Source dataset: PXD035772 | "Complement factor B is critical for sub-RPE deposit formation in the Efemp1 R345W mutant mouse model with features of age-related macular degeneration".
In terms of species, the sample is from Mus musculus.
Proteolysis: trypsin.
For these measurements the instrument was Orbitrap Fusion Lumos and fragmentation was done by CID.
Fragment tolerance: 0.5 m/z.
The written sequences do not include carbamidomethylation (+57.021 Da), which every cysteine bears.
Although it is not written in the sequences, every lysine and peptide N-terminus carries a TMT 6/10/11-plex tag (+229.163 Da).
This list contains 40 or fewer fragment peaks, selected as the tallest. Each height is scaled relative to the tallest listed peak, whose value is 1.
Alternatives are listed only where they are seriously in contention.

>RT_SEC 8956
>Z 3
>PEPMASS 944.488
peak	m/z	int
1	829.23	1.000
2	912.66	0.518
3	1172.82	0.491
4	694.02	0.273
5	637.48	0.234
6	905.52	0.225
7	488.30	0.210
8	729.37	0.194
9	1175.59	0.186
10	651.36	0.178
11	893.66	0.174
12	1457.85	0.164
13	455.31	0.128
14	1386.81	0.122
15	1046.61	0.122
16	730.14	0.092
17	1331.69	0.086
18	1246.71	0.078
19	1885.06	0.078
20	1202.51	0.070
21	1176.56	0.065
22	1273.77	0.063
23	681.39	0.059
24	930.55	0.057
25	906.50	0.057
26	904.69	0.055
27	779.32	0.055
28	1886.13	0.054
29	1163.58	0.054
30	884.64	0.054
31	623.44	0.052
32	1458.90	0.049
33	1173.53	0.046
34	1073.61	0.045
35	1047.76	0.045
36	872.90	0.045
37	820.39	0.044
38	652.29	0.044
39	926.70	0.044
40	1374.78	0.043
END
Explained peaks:
y4	488.30
y5	651.36
y6	779.32
y9	1046.61
y10	1175.59
y11	1246.71
y12	1374.78
b3	455.31
b5	623.44
b9	905.52
b11	1073.61
b13	1273.77
b13++	637.48
b14	1386.81
b14++	694.02
b15	1457.85
b15++	729.37
b17++	829.23
b18++	893.66
b19	1885.06
b23++	1172.82
y8-NH3	930.55
b18-H2O++	884.64
b23-H2O++	1163.58
y5 M+1	652.29
y9 M+1	1047.76
y10 M+1	1176.56
b15 M+1	1458.90
b19 M+1	1886.13
ID: GPAPAGGPAPAEALAQAEVPAQYPSER
Match probability: 99%
Close rivals: nothing close
Modified residues: only the fixed ones; Elemental formula: C122[13C]4H196N33[15N]O40; Backbone bonds with an ion: 14 of 26; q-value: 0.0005; Observed mass: 2830.442 Da